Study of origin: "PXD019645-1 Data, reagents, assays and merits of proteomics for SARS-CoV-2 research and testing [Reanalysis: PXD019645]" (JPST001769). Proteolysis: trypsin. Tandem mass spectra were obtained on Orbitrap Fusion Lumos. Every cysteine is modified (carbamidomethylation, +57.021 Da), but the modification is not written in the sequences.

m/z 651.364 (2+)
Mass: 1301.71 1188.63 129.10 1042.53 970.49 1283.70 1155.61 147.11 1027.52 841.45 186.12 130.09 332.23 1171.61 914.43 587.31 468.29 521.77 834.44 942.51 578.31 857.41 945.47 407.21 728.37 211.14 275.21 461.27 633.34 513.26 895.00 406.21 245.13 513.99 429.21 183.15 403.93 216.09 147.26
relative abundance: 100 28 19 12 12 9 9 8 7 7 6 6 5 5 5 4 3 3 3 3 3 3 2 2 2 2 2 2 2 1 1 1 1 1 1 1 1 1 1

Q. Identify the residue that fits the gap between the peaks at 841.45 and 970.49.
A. The residue mass of glutamate (E) is 129.04, which matches the gap of 129.04.

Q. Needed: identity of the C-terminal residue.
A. Lysine, written K.

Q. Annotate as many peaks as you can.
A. 147.11 = y1+, 275.21 = y2+, 332.23 = y3+, 461.27 = y4+, 834.44 = y7+, 1188.63 = y10+, 211.14 = b2+, 468.29 = b4+, 841.45 = b7+, 970.49 = b8+, 1027.52 = b9+, 1155.61 = b10+, 578.31 = b10++, 129.10 = y1-H2O+, 130.09 = y1-NH3+, 1171.61 = y10-NH3+, 183.15 = a2+, 942.51 = a8+, 1301.71 = precursor+, 728.37 = int(PTRPFE)

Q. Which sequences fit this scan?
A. IPTRPFEEGKK
Match probability: 99%

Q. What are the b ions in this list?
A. b2, b4, b7, b8, b9 and b10.